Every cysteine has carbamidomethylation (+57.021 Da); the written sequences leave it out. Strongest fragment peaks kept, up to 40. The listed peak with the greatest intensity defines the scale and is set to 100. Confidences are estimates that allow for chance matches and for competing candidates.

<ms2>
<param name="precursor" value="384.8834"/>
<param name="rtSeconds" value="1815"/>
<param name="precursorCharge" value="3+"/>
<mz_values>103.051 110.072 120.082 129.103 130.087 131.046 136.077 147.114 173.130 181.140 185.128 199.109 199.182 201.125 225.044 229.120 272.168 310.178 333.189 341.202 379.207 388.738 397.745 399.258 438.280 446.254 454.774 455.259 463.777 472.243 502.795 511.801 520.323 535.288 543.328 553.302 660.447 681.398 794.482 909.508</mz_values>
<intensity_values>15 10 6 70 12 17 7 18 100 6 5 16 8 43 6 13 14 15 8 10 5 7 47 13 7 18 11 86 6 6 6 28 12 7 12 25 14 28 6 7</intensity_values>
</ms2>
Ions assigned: 103.05 = a1, 129.10 = y1-H2O, 130.09 = y1-NH3, 131.05 = b1, 136.08 = immonium Y, 147.11 = y1, 201.13 = int ID-CO, 229.12 = int ID, 310.18 = y2, 341.20 = y5²⁺, 379.21 = p-NH3³⁺, 388.74 = y6-H2O²⁺, 397.75 = y6²⁺, 446.25 = y7-H2O²⁺, 455.26 = y7²⁺, 472.24 = b4, 502.80 = y8-H2O²⁺, 511.80 = y8²⁺, 535.29 = y4-H2O, 553.30 = y4, 681.40 = y5, 794.48 = y6, 909.51 = y7
Hits: {"(+43.01)-SIDLKDKYK": 0.99}
Calculated monoisotopic mass: 1151.6186 Da; Error: +8.4 ppm; Backbone bonds with an ion: 7 of 8; Protein match: 60 kDa heat shock protein, mitochondrial (HSPD1, P10809); Location: 83-91

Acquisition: Organism: Homo sapiens. Recorded for this sample: extract: whole proteome; method: triplex SILAC (light/medium/heavy), basic reversed-phase fractionation, Q Exactive; silac mix: light DMSO, medium lenalidomide 1 uM, heavy lenalidomide 10 uM; fraction: 16. The proteins were cleaved with trypsin. MS2 fragmentation method: HCD.